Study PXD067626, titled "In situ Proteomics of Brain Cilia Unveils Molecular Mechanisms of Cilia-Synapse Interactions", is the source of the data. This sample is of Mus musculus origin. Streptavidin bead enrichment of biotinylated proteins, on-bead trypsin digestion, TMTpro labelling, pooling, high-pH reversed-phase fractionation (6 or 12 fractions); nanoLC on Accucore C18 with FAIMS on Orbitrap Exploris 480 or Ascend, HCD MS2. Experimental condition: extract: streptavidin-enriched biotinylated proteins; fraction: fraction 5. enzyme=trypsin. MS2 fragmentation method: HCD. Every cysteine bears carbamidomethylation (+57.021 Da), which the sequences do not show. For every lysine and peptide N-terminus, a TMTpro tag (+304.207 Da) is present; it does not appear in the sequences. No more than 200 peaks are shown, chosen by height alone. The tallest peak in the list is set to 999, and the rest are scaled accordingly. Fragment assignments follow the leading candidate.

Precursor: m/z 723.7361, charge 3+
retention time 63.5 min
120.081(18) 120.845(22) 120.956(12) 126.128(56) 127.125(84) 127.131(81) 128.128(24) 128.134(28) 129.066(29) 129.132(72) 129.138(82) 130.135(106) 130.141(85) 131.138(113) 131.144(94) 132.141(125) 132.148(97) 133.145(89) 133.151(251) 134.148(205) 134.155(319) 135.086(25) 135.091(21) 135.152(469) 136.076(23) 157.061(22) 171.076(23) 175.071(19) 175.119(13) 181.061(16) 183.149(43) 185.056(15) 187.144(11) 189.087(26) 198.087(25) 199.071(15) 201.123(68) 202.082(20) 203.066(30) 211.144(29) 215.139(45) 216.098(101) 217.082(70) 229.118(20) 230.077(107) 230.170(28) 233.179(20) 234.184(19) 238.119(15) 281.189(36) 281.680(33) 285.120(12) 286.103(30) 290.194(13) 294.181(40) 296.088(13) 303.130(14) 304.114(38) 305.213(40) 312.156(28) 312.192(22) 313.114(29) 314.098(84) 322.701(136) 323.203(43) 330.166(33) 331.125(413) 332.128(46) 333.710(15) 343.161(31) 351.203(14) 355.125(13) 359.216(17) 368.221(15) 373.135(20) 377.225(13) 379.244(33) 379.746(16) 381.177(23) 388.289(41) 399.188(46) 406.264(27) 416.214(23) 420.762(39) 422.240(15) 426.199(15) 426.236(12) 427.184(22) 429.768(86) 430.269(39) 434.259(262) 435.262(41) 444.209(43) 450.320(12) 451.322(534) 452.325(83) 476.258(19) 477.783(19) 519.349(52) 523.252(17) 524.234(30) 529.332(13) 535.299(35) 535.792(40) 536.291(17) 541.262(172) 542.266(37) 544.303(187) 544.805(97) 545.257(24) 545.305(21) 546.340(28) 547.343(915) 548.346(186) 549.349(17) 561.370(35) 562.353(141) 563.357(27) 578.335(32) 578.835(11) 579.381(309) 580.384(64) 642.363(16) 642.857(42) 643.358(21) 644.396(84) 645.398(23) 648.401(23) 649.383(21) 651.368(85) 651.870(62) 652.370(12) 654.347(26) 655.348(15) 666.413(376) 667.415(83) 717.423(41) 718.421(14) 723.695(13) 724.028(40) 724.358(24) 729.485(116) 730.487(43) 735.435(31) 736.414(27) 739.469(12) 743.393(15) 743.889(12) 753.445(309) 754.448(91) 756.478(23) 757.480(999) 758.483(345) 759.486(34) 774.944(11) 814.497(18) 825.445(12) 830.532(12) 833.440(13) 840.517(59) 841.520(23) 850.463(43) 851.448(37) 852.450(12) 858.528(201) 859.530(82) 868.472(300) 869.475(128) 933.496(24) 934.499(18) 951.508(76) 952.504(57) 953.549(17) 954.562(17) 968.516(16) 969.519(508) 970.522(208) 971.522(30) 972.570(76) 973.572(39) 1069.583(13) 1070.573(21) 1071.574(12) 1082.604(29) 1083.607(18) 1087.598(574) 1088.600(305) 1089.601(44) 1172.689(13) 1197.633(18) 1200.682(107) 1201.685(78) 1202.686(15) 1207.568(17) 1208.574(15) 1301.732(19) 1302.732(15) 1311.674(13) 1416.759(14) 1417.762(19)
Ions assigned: 451.32 is y1, 579.38 is y2, 290.19 is y2 2+, 666.41 is y3, 333.71 is y3 2+, 753.45 is y4, 377.23 is y4 2+, 868.47 is y5, 969.52 is y6, 1082.60 is y7, 1197.63 is y8, 1311.67 is y9, 434.26 is b1, 547.34 is b2, 644.40 is b3, 757.48 is b4, 858.53 is b5, 972.57 is b6, 1087.60 is b7, 1200.68 is b8, 1301.73 is b9, 1416.76 is b10, 561.37 is y2-H2O, 562.35 is y2-NH3, 281.68 is y2-NH3 2+, 648.40 is y3-H2O, 649.38 is y3-NH3, 735.44 is y4-H2O, 736.41 is y4-NH3, 368.22 is y4-H2O 2+, 850.46 is y5-H2O, 851.45 is y5-NH3, 951.51 is y6-H2O, 476.26 is y6-H2O 2+, 529.33 is b2-H2O, 739.47 is b4-H2O, 840.52 is b5-H2O, 954.56 is b6-H2O, 1069.58 is b7-H2O, 1070.57 is b7-NH3, 406.26 is a1, 519.35 is a2, 729.49 is a4, 830.53 is a5, 1172.69 is a8, 157.06 is internal SS-H2O, 175.07 is internal SS, 183.15 is internal LP-CO, 185.06 is internal DS-H2O, 187.14 is internal IT-CO, 189.09 is internal TD-CO, 198.09 is internal TN-H2O, 199.07 is internal TD-H2O, 201.12 is internal DI-CO, 202.08 is internal ND-CO, 203.07 is internal DS, 211.14 is internal LP, 215.14 is internal IT, 216.10 is internal TN, 217.08 is internal TD, 229.12 is internal DI, 230.08 is internal ND, 285.12 is internal SSQ-H2O, 286.10 is internal TDS-H2O, 294.18 is internal PIT-H2O, 303.13 is internal SSQ, 304.11 is internal TDS, 312.16 is internal DIT-H2O, 312.19 is internal PIT, 313.11 is internal TND-H2O, 330.17 is internal DIT, 331.13 is internal TND, 343.16 is internal NDI, 426.24 is internal PITN, 444.21 is internal ITND, 541.26 is internal PITND, 654.35 is internal PITNDI, 305.21 is cleaved tag, 126.13 is tag reporter, 127.13 is tag reporter, 127.13 is tag reporter, 128.13 is tag reporter, 128.13 is tag reporter, 129.13 is tag reporter, 129.14 is tag reporter, 130.14 is tag reporter, 130.14 is tag reporter, 131.14 is tag reporter, 131.14 is tag reporter, 132.14 is tag reporter, 132.15 is tag reporter, 133.15 is tag reporter, 133.15 is tag reporter, 134.15 is tag reporter, 134.16 is tag reporter, 135.15 is tag reporter, 332.13 is internal TND iso1, 435.26 is b1 iso1, 452.33 is y1 iso1, 542.27 is internal PITND iso1, 548.35 is b2 iso1, 549.35 is b2 iso2, 563.36 is y2-NH3 iso1, 580.38 is y2 iso1, 645.40 is b3 iso1, 655.35 is internal PITNDI iso1, 667.42 is y3 iso1, 730.49 is a4 iso1, 754.45 is y4 iso1, 758.48 is b4 iso1, 759.49 is b4 iso2, 841.52 is b5-H2O iso1, 852.45 is y5-NH3 iso1, 859.53 is b5 iso1, 869.48 is y5 iso1, 952.50 is y6-H2O iso1, 970.52 is y6 iso1, 971.52 is y6 iso2, 973.57 is b6 iso1, 1071.57 is b7-NH3 iso1, 1083.61 is y7 iso1, 1088.60 is b7 iso1, 1089.60 is b7 iso2, 1201.69 is b8 iso1, 1202.69 is b8 iso2, 1302.73 is b9 iso1, 1417.76 is b10 iso1
Candidate sequences:
1. ELPITNDITDSSQK (very strong)
Molecular formula: C81[13C]14H159N19[15N]4O33 | Theoretical neutral mass: 2168.1822 Da | Error: +2.0 ppm | Share of listed intensity explained: 85% | Backbone bonds with an ion: 13 of 13 | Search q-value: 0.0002 | Observed mass: 2168.186 Da